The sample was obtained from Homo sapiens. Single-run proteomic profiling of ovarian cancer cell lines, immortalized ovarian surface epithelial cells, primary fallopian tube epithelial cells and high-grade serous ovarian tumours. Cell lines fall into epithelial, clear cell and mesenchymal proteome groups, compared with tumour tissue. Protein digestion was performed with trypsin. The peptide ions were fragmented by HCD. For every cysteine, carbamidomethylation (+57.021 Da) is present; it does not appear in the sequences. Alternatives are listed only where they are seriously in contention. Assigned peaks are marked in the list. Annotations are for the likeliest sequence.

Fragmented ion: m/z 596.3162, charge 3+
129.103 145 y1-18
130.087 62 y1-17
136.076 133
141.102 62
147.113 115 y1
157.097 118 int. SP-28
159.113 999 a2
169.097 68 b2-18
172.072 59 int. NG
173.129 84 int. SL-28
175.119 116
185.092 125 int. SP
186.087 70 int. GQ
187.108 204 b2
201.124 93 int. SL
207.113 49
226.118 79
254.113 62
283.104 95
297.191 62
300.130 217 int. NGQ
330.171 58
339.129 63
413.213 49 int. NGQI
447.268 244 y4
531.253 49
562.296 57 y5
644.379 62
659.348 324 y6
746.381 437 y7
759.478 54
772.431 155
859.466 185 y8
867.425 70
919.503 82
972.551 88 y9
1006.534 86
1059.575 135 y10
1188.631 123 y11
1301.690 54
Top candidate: SVNGQIESLISPDGSRK
Match confidence: 99%
Modified residues: none
Molecular formula: C74H127N23O28
Share of listed intensity explained: 74%
Backbone bonds with an ion: 10 of 16
Taxon: Homo sapiens
Observed mass: 1785.927 Da
Order not fixed by the main ion series: S1-V2, N3-I6, G14-R16